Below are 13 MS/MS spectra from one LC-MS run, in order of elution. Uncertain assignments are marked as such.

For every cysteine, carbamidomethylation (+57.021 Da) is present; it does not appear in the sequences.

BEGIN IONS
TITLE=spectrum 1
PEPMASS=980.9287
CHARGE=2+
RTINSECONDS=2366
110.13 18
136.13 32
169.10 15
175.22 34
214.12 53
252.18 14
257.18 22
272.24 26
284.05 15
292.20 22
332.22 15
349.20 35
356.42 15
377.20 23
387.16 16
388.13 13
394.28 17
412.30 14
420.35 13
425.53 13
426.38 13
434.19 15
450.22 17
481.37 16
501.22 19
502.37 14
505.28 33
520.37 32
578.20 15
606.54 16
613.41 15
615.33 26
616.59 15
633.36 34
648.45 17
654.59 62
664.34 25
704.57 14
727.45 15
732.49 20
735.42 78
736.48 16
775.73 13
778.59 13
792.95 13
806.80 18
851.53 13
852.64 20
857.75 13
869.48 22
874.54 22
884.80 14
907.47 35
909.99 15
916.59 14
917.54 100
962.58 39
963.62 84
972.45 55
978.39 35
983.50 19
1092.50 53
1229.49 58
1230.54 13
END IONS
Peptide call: AAAYQQVHNAGDAYNDD(-18.01)R, probability 80%; or AAAYQQVHNAGDAYND(-18.01)DR, probability 10%
Organism: Salmonella phage
Fragment assignments for the leading candidate: 175.22 y1; 272.24 y2; 387.16 y3; 501.22 y4; 664.34 y5; 735.42 y6; 907.47 y8; 978.39 y9; 1092.50 y10; 1229.49 y11; 792.95 y14^2; 874.54 y15^2; 909.99 y16^2; 214.12 b3; 377.20 b4; 505.28 b5; 633.36 b6; 732.49 b7; 869.48 b8; 983.50 b9; 851.53 b8-H2O; 852.64 b8-NH3; 349.20 a4; 704.57 a7; 615.33 b6-H2O or y11^2; 110.13 imm. H; 136.13 imm. Y; 736.48 y6 13C; 1230.54 y11 13C

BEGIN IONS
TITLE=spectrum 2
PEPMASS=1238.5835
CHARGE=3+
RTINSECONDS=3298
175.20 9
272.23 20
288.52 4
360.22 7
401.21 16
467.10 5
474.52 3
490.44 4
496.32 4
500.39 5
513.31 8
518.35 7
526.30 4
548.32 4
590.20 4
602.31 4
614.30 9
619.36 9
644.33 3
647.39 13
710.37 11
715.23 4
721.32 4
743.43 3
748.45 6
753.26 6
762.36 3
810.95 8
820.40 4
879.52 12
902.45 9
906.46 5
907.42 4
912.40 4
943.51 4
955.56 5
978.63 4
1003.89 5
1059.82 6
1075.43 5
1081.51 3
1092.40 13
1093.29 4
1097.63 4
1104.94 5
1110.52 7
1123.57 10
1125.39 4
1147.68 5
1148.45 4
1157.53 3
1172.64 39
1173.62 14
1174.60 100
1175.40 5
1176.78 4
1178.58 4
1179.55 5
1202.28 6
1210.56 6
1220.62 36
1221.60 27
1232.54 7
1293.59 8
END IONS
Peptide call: REVRPPAGWEDPN(+0.98)GTNNSDSNGTPQAPRPVDEPR, probability 55%; or REVRPPAGWEDPNGTNNSDSNGTPQAPRPVDEPR isolated at M+1, probability 25%; or REVRPPAGWEDPNGTNNSDSN(+0.98)GTPQAPRPVDEPR, probability 5%
Fragment assignments for the leading candidate: 175.20 y1; 272.23 y2; 401.21 y3; 710.37 y13^2; 810.95 y15^2; 1178.58 b10; 1293.59 b11; 647.39 b11^2; 1176.78 b22^2; 1174.60 b33-H2O^3; 513.31 a4

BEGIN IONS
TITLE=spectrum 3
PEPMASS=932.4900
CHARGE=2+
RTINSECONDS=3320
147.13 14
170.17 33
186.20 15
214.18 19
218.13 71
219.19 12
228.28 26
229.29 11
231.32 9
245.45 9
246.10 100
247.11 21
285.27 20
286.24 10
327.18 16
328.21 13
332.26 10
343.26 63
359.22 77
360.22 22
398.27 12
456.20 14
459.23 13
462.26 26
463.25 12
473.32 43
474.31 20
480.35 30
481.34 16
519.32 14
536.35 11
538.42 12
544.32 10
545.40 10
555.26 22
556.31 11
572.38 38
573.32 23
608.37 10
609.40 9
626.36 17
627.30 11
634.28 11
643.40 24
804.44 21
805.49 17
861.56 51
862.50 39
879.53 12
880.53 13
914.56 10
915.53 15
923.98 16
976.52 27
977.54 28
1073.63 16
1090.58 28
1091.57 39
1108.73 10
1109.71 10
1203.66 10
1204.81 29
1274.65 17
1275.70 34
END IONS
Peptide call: N(+0.98)MINVALNNGTLQHPVK, probability 50%; or NMINVALNN(+0.98)GTLQHPVK, probability 30%; or NMINVALNNGTLQ(+0.98)HPVK, probability 5%
Fragment assignments for the leading candidate: 147.13 y1; 246.10 y2; 343.26 y3; 480.35 y4; 608.37 y5; 879.53 y8; 247.11 b2; 360.22 b3; 573.32 b5; 228.28 y2-H2O; 462.26 y4-H2O; 976.52 y9-NH3; 1090.58 y10-NH3; 1203.66 y11-NH3; 456.20 b4-H2O; 555.26 b5-H2O; 626.36 b6-H2O; 332.26 a3; 545.40 a5 or y10-H2O^2

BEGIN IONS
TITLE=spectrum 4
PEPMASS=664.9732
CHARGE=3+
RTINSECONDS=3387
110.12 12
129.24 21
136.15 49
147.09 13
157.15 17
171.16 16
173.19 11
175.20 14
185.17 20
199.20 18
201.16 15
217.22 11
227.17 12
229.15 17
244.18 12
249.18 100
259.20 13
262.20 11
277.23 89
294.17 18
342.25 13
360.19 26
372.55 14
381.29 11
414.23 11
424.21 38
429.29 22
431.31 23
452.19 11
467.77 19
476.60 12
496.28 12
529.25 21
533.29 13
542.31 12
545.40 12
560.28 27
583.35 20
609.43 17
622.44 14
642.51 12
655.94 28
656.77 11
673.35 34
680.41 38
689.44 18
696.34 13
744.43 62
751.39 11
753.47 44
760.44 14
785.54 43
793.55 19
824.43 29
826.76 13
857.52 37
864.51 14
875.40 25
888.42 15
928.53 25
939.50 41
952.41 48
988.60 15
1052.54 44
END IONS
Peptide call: MEM(+31.99)PTNTDLALAIEHM(+15.99)K, probability 70%; or M(+31.99)EMPTNTDLALAIEHM(+15.99)K, probability 20%
Organism: Salmonella phage
Fragment assignments for the leading candidate: 147.09 y1; 294.17 y2; 431.31 y3; 560.28 y4; 673.35 y5; 744.43 y6; 857.52 y7; 429.29 y7^2; 928.53 y8; 785.54 y14^2; 424.21 b3; 952.41 b8; 533.29 b9^2; 277.23 y2-NH3; 542.31 y4-H2O; 467.77 b8-H2O^2; 110.12 imm. H

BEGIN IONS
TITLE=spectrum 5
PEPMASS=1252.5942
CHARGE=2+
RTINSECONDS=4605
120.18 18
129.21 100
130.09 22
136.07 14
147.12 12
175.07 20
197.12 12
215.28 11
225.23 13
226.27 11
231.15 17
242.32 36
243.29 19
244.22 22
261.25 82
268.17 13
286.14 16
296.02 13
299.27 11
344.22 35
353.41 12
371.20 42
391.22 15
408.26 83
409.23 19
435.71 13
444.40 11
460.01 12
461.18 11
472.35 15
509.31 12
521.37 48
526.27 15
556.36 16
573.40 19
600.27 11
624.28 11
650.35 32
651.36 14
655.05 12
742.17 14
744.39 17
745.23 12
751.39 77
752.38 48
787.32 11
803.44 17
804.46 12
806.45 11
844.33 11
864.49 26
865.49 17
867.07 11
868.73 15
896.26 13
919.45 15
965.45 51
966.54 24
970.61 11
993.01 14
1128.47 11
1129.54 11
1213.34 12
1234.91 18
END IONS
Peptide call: LKETTNN(-17.03)GQEDYYTITELFNK, probability 30%; or LKETTN(-17.03)NGQEDYYTITELFNK, probability 25%; or LKETTNNGQ(-17.03)EDYYTITELFNK, probability 15%
Fragment assignments for the leading candidate: 147.12 y1; 261.25 y2; 408.26 y3; 521.37 y4; 650.35 y5; 751.39 y6; 864.49 y7; 965.45 y8; 1128.47 y9; 242.32 b2; 371.20 b3; 472.35 b4; 573.40 b5; 129.21 y1-H2O; 391.22 y3-NH3; 225.23 b2-NH3; 556.36 b5-NH3; 120.18 imm. F; 136.07 imm. Y; 409.23 y3 13C; 651.36 y5 13C; 752.38 y6 13C; 865.49 y7 13C; 966.54 y8 13C

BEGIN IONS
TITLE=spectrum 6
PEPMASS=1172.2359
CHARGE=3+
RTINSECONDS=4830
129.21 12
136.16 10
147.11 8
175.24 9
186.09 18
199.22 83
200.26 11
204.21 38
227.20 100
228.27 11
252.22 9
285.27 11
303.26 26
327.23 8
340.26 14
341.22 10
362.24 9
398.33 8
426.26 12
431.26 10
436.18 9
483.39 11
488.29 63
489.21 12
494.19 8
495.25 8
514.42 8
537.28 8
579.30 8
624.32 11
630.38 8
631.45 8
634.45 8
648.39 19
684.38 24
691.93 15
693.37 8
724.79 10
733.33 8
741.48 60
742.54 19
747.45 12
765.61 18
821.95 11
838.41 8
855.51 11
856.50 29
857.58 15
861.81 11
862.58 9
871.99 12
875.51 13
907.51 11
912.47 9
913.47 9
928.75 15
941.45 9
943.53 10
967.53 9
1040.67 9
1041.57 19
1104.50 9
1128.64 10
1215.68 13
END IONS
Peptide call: LILPDQGLHVDGGQYDM(+15.99)VNAFSSGQN(+0.98)GPVGQVGK, probability 85%
Formula: C152H236N42O52S
Error: +0.7 ppm
Organism: Salmonella phage
Order taken from the database: P4-H9, V10-F21, G24-Q25, P28-V29
Fragment assignments: 147.11 y1; 204.21 y2; 303.26 y3; 431.26 y4; 488.29 y5; 684.38 y7; 741.48 y8; 856.50 y9; 1041.57 y11; 1128.64 y12; 1215.68 y13; 227.20 b2; 340.26 b3; 494.19 b9^2; 285.27 y3-H2O; 967.53 y10-NH3; 199.22 a2; 136.16 imm. Y; 489.21 y5 13C; 742.54 y8 13C; 857.58 y9 13C

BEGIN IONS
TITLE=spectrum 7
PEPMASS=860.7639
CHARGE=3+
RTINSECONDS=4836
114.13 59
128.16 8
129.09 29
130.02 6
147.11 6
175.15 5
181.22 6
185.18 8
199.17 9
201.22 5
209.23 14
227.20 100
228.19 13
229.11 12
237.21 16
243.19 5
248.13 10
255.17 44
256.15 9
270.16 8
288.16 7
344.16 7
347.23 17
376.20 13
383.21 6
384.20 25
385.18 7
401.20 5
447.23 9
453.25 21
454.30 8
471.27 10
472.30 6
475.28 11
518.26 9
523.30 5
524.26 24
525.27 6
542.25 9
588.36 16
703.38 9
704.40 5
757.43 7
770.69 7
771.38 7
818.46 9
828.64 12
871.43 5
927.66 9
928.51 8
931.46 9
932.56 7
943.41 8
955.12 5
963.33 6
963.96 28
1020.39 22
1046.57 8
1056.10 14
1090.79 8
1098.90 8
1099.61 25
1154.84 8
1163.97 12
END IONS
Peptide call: (+42.01)-VLESAIANAEHNDGADIDDLKVTK, probability 85%
Formula: C109H178N30O42
Error: -0.6 ppm
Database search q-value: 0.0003
Order taken from the database: V1-L2, A7-E10, H11-A15
Fragment assignments: 147.11 y1; 248.13 y2; 347.23 y3; 475.28 y4; 588.36 y5; 703.38 y6; 818.46 y7; 931.46 y8; 1046.57 y9; 771.38 y14^2; 963.33 y18^2; 1020.39 y19^2; 1098.90 y21^2; 1163.97 y22^2; 255.17 b2; 128.16 b2^2; 384.20 b3; 471.27 b4; 542.25 b5; 129.09 y1-H2O; 237.21 b2-H2O; 453.25 b4-H2O; 524.26 b5-H2O; 114.13 a1; 227.20 a2; 385.18 b3 13C; 454.30 b4-H2O 13C; 525.27 b5-H2O 13C; 932.56 y8 13C

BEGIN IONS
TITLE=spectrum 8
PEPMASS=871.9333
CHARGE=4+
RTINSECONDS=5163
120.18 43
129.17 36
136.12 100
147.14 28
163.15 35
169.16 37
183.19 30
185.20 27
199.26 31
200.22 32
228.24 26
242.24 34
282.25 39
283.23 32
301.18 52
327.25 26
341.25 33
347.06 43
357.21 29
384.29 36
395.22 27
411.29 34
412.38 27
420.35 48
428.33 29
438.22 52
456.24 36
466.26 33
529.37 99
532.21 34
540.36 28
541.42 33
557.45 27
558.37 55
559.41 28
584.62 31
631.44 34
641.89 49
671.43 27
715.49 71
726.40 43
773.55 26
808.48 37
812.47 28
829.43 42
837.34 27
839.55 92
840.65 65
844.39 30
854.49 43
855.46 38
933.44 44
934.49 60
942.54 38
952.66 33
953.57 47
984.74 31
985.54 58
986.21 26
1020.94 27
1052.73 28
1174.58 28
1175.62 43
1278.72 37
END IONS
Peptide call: (+26.02)-AANKFPAIIYGGSEAPIAIELDHDQVMNM(+15.99)QAK, probability 25%; or (+26.02)-AANKFPAIIYGGSEAPIAIELDHDQVM(+15.99)NMQAK, probability 15%
Fragment assignments for the leading candidate: 147.14 y1; 837.34 y7; 169.16 b2; 411.29 b4; 558.37 b5; 726.40 b7; 839.55 b8; 420.35 b8^2; 952.66 b9; 129.17 y1-H2O; 200.22 y2-H2O; 540.36 b5-H2O; 1020.94 b20^2 or y18^2; 120.18 imm. F; 136.12 imm. Y; 559.41 b5 13C

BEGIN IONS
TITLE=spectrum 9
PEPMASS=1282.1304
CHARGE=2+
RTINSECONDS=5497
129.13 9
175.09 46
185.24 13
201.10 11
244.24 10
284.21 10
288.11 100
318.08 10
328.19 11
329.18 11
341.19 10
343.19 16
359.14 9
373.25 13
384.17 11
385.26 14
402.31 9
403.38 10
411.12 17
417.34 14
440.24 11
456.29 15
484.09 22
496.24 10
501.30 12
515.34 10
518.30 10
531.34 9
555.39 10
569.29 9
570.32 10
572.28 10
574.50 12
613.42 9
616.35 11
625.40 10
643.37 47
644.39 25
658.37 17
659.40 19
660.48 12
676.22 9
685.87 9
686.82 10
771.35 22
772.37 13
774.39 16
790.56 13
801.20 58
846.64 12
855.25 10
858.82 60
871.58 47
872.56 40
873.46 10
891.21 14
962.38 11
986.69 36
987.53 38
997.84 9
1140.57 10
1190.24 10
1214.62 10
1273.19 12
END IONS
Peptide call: no confident match

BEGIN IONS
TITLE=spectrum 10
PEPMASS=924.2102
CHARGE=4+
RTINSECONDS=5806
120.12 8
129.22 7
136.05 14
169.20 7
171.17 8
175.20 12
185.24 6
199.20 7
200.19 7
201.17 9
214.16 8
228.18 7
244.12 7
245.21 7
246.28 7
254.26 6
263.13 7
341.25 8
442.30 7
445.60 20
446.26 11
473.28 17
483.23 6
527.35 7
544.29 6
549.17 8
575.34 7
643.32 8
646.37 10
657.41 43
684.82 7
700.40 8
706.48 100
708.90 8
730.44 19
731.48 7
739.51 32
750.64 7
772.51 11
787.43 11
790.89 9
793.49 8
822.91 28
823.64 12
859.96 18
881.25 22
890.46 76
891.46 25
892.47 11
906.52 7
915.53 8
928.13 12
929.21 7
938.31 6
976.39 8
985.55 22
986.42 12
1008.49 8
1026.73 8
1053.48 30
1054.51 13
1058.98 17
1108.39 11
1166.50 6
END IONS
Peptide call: no confident match

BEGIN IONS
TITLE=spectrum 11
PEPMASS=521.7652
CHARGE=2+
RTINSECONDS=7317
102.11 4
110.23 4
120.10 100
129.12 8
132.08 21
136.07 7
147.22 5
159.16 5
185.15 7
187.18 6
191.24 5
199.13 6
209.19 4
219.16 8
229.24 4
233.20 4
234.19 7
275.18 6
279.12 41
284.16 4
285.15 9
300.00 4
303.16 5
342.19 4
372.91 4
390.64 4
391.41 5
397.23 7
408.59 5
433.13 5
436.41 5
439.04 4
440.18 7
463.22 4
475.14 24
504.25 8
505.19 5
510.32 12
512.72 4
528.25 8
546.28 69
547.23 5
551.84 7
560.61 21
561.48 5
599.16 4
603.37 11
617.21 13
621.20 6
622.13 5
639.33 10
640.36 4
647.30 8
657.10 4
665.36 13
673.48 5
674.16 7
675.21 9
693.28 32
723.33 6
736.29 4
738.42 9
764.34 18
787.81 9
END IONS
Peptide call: (+42.01)-LFGDAFAFI, probability 85%
Formula: C53H71N9O13
Error: -1.2 ppm
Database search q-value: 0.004
Order taken from the database: L1-F2, G3-D4
Fragment assignments: 132.08 y1; 279.12 y2; 303.16 b2; 475.14 b4; 546.28 b5; 693.28 b6; 764.34 b7; 285.15 b2-H2O; 342.19 b3-H2O; 528.25 b5-H2O; 675.21 b6-H2O; 275.18 a2; 736.29 a7; 665.36 y6-H2O or a6; 120.10 imm. F; 547.23 b5 13C

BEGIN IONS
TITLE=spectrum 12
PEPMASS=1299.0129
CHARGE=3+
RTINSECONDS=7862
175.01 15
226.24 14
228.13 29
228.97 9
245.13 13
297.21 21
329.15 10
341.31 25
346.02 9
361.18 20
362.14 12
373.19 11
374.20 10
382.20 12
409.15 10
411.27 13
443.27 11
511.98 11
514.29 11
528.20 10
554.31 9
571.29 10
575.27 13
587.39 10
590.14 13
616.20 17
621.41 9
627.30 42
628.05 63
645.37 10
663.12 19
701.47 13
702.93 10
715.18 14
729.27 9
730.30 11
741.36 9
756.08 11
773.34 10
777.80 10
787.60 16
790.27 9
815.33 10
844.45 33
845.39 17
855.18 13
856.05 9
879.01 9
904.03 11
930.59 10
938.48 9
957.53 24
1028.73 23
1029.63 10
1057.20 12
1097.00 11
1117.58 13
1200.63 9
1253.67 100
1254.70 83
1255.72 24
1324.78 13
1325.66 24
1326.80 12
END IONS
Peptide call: LNLFQLSAHPGIVQEGYDETDEIAPGAALGSLLLSVR isolated at M+1, probability 85%
Formula: C174H277N45O56
Organism: Salmonella phage
Order taken from the database: L1-N2, F4-Q5, S7-I23, P25-A27, S31-L32, S35-V36
Fragment assignments: 175.01 y1; 361.18 y3; 587.39 y5; 787.60 y7; 844.45 y8; 957.53 y9; 1028.73 y10; 1253.67 y13; 627.30 y13^2; 1324.78 y14; 663.12 y14^2; 228.13 b2; 341.31 b3; 616.20 b5; 729.27 b6; 845.39 y8 13C; 1029.63 y10 13C; 1254.70 y13 13C

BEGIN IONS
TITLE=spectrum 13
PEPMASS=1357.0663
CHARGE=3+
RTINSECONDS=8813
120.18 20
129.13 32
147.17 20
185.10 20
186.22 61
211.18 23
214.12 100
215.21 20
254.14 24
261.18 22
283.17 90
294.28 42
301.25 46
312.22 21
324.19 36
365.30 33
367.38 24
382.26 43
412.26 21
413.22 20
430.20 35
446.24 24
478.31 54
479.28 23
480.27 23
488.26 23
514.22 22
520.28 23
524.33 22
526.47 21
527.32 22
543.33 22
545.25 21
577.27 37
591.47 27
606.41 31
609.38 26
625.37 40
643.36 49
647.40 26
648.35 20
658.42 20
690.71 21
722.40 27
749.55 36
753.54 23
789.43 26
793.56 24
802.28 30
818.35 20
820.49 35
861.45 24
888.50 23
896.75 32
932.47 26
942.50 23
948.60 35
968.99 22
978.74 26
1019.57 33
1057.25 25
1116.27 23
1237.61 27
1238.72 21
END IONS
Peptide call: NVSVNEPFFQGHFPGKPILPGVLILEAM(+15.99)AQATGILAFK isolated at M+2, probability 80%; or NVSVNEPFFQ(+0.98)GHFPGKPILPGVLILEAM(+15.99)AQATGILAFK isolated at M+1, probability 5%
Fragment assignments for the leading candidate: 147.17 y1; 294.28 y2; 365.30 y3; 478.31 y4; 591.47 y5; 749.55 y7; 820.49 y8; 948.60 y9; 1019.57 y10; 1237.61 y12; 214.12 b2; 301.25 b3; 514.22 b5; 643.36 b6; 129.13 y1-H2O; 283.17 b3-H2O; 382.26 b4-H2O; 625.37 b6-H2O; 722.40 b7-H2O; 186.22 a2; 120.18 imm. F; 479.28 y4 13C; 1238.72 y12 13C

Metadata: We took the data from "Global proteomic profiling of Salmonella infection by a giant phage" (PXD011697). Sample origin: Salmonella phage SPN3US. The study asks whether mass spectrometry can characterise the proteome of the giant Salmonella phage SPN3US during liquid infection of Salmonella Typhimurium. Cultures were infected with phage or mock-infected with buffer and sampled at several time points after infection. Whole-cell proteins were separated by SDS-PAGE and each lane was cut into slices for LC-MS/MS. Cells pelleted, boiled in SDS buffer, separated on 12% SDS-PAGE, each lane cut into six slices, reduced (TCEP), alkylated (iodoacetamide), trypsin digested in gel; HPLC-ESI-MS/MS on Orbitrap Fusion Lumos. Sample details: material: cells; medium: M9CA medium with glucose. For digestion, trypsin was used. Tandem mass spectra were obtained on Orbitrap Fusion Lumos. Fragment m/z values are accurate only to about 0.5.